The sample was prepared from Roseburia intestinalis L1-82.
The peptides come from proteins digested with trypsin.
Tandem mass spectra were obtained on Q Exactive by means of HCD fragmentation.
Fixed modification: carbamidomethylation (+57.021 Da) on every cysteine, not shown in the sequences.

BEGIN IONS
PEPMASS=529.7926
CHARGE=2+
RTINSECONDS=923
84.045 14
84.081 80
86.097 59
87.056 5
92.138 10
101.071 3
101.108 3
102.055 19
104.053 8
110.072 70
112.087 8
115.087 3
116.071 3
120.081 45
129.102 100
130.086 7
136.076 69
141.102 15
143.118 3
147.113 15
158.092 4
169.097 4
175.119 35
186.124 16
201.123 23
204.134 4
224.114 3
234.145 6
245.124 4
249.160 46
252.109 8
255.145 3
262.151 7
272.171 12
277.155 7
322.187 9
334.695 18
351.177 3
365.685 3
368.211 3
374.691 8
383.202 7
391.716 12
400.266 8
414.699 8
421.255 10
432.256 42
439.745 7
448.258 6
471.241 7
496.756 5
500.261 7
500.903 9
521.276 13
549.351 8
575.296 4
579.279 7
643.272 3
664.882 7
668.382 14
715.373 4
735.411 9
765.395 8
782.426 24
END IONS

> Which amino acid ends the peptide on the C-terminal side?
Residue: arginine (R).

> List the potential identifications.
{"YLNHVGISR": "99%"}

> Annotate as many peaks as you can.
86.097 imm. L/I, 87.056 imm. N, 110.072 imm. H, 112.087 imm. R-NH3, 136.076 imm. Y, 158.092 y1-NH3, 175.119 y1, 201.123 int IS, 224.114 int NH-CO, 245.124 y2-NH3, 249.160 a2, 252.109 int NH, 262.151 y2, 277.155 b2, 334.695 y6 2+, 351.177 int NHV, 383.202 y7-NH3 2+, 391.716 y7 2+, 432.256 y4, 439.745 y8-NH3 2+, 448.258 y8 2+, 521.276 prec-NH3 2+, 668.382 y6, 765.395 y7-NH3, 782.426 y7

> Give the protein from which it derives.
Cof-like hydrolase (ywpJ, C7GAW6), residues 206 to 214.

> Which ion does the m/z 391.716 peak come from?
m/z: 391.716 | Ion: y7 2+ | Description: the last 7 residues (NHVGISR), charge 2+

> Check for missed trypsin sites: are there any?
Zero.